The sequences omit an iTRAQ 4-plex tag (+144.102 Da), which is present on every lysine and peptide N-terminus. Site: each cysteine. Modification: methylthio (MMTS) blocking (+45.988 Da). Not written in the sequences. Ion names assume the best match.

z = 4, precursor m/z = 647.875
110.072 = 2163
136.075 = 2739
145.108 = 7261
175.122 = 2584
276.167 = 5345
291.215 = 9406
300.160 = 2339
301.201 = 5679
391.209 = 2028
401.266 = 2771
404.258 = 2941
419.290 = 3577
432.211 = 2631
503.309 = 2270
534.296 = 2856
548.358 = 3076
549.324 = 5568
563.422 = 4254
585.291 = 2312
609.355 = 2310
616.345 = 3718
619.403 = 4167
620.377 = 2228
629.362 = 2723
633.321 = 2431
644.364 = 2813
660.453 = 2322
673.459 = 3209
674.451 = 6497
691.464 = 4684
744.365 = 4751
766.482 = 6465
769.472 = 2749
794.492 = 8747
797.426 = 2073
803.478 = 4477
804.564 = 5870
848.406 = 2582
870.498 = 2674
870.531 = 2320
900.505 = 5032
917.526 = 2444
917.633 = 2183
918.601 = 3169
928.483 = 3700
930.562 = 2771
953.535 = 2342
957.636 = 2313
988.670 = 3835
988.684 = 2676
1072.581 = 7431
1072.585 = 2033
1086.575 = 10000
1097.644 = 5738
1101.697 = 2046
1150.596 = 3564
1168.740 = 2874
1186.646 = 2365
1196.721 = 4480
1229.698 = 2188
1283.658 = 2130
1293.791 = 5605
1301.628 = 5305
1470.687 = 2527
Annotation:
291.215 → y1
563.422 → y2
691.464 → y3
804.564 → y4
917.633 → y5
988.670 → y6
794.492 → b4
1072.581 → b6
1301.628 → b8
744.365 → b10^2
673.459 → y3-H2O
674.451 → y3-NH3
585.291 → b7-NH3^2
1283.658 → b8-H2O
1470.687 → b10-NH3
136.075 → imm Y
Ranked matches: {"MKVFYDNDADLALIQKK": "99%"}
Elemental formula: C107[13C]12H194N26[15N]4O31S | Theoretical neutral mass: 2587.4531 Da | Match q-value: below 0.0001 | Protein: Ketol-acid reductoisomerase (NADP(+)) (ilvC, B5EP52) | Residues: 1-17 | Organism: Acidithiobacillus ferrooxidans | Measured neutral mass: 2587.471 Da | Order not fixed by the main ion series: M1-F4, Y5-D6, N7-D8, A9-D10

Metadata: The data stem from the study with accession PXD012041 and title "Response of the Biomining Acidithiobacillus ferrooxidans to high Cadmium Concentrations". Biological source: Acidithiobacillus ferrooxidans ATCC 53993. Proteins were proteolysed with trypsin. Spectra were acquired on TripleTOF 5600.